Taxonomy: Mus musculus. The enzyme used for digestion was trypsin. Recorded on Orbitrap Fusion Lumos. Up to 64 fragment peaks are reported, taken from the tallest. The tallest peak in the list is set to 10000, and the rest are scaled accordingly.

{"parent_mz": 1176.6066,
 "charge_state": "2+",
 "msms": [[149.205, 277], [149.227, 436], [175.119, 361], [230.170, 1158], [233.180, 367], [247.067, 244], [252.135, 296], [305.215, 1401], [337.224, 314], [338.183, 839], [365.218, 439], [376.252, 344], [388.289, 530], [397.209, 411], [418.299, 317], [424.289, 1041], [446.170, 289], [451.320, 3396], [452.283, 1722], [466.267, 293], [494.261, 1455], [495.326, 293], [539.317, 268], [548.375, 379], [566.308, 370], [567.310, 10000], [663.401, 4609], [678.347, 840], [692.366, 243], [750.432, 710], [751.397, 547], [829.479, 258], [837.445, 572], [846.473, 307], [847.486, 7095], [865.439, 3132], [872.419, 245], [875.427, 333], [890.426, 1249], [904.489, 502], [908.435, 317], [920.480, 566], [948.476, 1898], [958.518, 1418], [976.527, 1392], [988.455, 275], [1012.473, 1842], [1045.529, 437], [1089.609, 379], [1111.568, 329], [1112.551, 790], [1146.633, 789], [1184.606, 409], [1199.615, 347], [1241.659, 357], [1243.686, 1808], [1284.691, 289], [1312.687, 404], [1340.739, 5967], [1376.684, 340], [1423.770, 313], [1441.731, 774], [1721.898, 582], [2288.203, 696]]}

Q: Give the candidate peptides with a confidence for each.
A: (+304.21)-FDPSNM(+15.99)PPGIEPSPDK(+304.21)
Reliability: 0.99

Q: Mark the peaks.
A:
451.320	y1
663.401	y3
750.432	y4
847.486	y5
976.527	y6
1089.609	y7
1146.633	y8
1243.686	y9
1340.739	y10
452.283	b1
567.310	b2
751.397	b4
865.439	b5
1012.473	b6
1376.684	b10
829.479	y5-H2O
958.518	y6-H2O
1423.770	y11-CH4SO
1721.898	y14-CH4SO
948.476	b6-CH4SO
1045.529	b7-CH4SO
1312.687	b10-CH4SO
1441.731	b11-CH4SO
424.289	a1
539.317	a2
837.445	a5
252.135	internal-PPG
365.218	internal-PPGI
397.209	internal-PGIE
446.170	internal-PSNM(+15.99)
494.261	internal-PPGIE
305.215	whole tag